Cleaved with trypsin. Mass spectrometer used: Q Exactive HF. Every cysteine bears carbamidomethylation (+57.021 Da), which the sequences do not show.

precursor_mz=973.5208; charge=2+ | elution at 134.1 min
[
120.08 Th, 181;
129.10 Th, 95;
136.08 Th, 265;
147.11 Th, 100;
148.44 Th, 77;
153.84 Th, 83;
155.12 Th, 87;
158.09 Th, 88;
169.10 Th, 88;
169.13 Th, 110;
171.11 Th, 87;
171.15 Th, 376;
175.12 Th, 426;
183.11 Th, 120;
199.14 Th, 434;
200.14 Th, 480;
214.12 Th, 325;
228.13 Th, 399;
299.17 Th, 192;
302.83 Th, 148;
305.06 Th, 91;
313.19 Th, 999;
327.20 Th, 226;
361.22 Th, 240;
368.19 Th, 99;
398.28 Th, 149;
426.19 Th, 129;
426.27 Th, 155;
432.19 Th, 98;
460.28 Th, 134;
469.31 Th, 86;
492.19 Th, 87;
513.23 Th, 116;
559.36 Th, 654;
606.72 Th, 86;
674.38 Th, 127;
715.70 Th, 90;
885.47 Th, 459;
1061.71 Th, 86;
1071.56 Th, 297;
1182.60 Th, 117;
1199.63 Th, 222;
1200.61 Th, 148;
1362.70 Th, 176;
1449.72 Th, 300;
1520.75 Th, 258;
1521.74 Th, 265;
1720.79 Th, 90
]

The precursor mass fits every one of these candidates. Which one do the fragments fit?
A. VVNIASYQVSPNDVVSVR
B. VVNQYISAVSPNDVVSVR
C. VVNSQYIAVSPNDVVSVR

Answer: A
Matched b and y ions by option: 14 for A, 9 for B and 9 for C.

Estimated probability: 0.99
Matched peaks:
175.12 y1+
361.22 y3+
460.28 y4+
559.36 y5+
674.38 y6+
885.47 y8+
1071.56 y10+
1199.63 y11+
1362.70 y12+
1449.72 y13+
1520.75 y14+
199.14 b2+
313.19 b3+
426.27 b4+
158.09 y1-NH3+
1182.60 y11-NH3+
171.15 a2+
398.28 a4+
200.14 internal NI-CO
214.12 internal VN
228.13 internal NI
299.17 internal NIA
327.20 internal VNI
136.08 Y immonium